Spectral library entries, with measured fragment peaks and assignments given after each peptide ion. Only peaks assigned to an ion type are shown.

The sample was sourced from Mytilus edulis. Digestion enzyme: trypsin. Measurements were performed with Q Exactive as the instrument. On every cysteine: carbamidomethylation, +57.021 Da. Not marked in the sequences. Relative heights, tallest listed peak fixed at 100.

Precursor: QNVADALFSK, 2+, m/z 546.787
84.045 [24] Q-NH3 immonium
84.081 [20] K-NH3 immonium
86.097 [70] L/I immonium
87.055 [2] N immonium
101.071 [10] a1+
101.107 [2] K immonium
120.080 [100] F immonium
129.102 [24] y1-H2O+
130.086 [12] y1-NH3+
143.117 [5] internal VA-CO
147.112 [21] y1+
157.133 [2] internal AL-CO
171.112 [5] internal VA
185.128 [2] internal AL
186.124 [2] internal NV-CO
187.070 [5] internal AD
214.118 [2] internal NV
216.134 [8] y2-H2O+
225.098 [18] b2-H2O+
226.081 [16] b2-NH3+
234.145 [29] y2+
243.108 [13] b2+
258.108 [12] internal ADA
286.139 [4] internal VAD
300.153 [10] internal DAL
324.165 [6] b3-H2O+
325.149 [13] b3-NH3+
342.175 [2] b3+
357.177 [2] internal VADA
363.200 [4] y3-H2O+
371.194 [7] internal ADAL
381.212 [30] y3+
395.203 [2] b4-H2O+
396.186 [2] b4-NH3+
447.219 [2] internal DALF
494.294 [10] y4+
510.230 [11] b5-H2O+
511.215 [5] b5-NH3+
537.783 [10] precursor-H2O++
565.332 [18] y5+
581.267 [16] b6-H2O+
680.359 [22] y6+
694.349 [15] b7-H2O+
751.396 [29] y7+
832.449 [55] y8-H2O+
841.412 [2] b8-H2O+
850.467 [8] y8+
964.513 [2] y9+
How sure: high, 99%

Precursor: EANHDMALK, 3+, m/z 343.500
74.060 [3] y1++
84.045 [46] E-H2O immonium
84.081 [64] K-NH3 immonium
86.097 [100] L/I immonium
87.055 [5] N immonium
88.039 [4] D immonium
101.107 [3] K immonium
102.055 [10] a1+
104.053 [9] M immonium
110.071 [34] H immonium
129.102 [51] y1-H2O+
130.086 [51] y1-NH3+
147.112 [62] y1+
157.133 [11] internal AL-CO
173.092 [3] a2+
183.076 [7] b2-H2O+
185.128 [3] internal AL
186.087 [2] internal AN
217.592 [2] b4-H2O++
225.098 [12] internal HD-CO
242.186 [3] y2-H2O+
247.074 [3] internal DM
252.108 [7] internal NH
253.092 [8] internal HD
260.196 [19] y2+
275.105 [7] b5-H2O++
318.112 [3] internal DMA
331.233 [15] y3+
357.683 [7] y6++
367.134 [5] internal NHD
414.705 [4] y7++
434.177 [8] b4-H2O+
438.172 [3] internal ANHD
455.168 [4] internal HDMA
462.275 [4] y4+
498.174 [2] internal NHDM
549.204 [52] b5-H2O+
577.301 [4] y5+
680.242 [5] b6-H2O+
How sure: high, 99%